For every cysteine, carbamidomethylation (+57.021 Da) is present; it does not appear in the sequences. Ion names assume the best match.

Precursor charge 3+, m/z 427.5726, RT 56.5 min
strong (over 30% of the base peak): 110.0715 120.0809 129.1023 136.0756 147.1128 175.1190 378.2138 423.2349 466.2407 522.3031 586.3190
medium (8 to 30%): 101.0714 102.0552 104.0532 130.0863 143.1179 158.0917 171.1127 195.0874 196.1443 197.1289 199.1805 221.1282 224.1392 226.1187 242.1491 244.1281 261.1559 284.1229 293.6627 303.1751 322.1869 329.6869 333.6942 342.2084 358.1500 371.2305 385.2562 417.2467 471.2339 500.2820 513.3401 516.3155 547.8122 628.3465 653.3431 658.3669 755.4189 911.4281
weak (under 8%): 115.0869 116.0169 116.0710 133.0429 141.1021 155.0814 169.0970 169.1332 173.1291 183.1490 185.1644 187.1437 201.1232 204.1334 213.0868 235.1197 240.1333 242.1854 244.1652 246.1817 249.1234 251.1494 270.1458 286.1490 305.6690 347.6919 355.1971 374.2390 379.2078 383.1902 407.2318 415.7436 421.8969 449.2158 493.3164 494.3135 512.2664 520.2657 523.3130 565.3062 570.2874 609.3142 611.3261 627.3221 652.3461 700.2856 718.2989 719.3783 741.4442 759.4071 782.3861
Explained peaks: 175.1190 is y1 | 322.1869 is y2 | 423.2349 is y3 | 522.3031 is y4 | 653.3431 is y5 | 782.3861 is y6 | 911.4281 is y7 | 520.2657 is y8++ | 242.1854 is b2 | 759.4071 is b6 | 158.0917 is y1-NH3 | 421.8969 is prec-NH3+++ | 371.2305 is int(LKE) | 102.0552 is imm(E) | 104.0532 is imm(M) | 120.0809 is imm(F)
Match: KLKEEMVTFR
Reliability: confident, 99%
Modified residues: none | Monoisotopic mass: 1279.6958 Da | Bond coverage: 8 of 9 | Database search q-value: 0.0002 | Source protein: Sulfate transporter (Slc26a2, Q62273) | Residues: 620-629 | Precursor neutral mass: 1279.696 Da | Stretches of unproven order: K1-L2
Looks chimeric with: GHYLCSVYGAR, 3+, precursor 428.20. Ions: 195.0874 is b2 | 303.1751 is y3 | 358.1500 is b3 | 466.2407 is y4 | 471.2339 is b4 | 565.3062 is y5 | 718.2989 is b6

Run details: The origin of the sample is Mus musculus. Sample conditions: genotype: wild type; material: intestine; extract: integral membrane fraction (carbonate-extracted); time: adult. Enzyme used for proteolysis: trypsin.